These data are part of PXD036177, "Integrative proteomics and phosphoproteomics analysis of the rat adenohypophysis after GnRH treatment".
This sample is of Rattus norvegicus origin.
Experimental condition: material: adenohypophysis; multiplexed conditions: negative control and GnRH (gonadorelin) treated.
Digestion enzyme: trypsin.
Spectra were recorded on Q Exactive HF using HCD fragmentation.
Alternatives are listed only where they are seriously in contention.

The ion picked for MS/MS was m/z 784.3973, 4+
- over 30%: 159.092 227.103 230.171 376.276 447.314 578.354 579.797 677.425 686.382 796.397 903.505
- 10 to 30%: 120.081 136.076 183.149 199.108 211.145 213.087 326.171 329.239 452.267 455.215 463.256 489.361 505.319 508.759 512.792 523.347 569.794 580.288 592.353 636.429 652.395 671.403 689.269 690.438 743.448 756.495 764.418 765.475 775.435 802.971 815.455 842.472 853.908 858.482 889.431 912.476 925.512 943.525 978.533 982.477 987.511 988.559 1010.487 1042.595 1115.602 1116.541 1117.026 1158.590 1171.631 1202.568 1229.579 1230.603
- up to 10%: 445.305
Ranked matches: {"[TMT6plex]-VWGNVGTVEWADPIEDPDPEVMAK[TMT6plex] and a sodium ion in place of a proton (+21.982 Da), position not fixed by the fragments": "fairly high, 90%"}
Peak identities:
159.092 W immonium
183.149 internal PI-CO
199.108 internal PE-CO
211.145 internal PI
213.087 internal DP
227.103 internal PE
230.171 tag ion
326.171 internal DPI
329.239 b1
376.276 y1
447.314 y2
452.267 y6²⁺
578.354 y3
677.425 y4
686.382 b4
796.397 y12²⁺
842.472 b6
853.908 y13²⁺
889.431 y14²⁺
903.505 y6
925.512 b7-H2O
943.525 b7
982.477 y15²⁺
1042.595 b8
1115.602 y8
1171.631 b9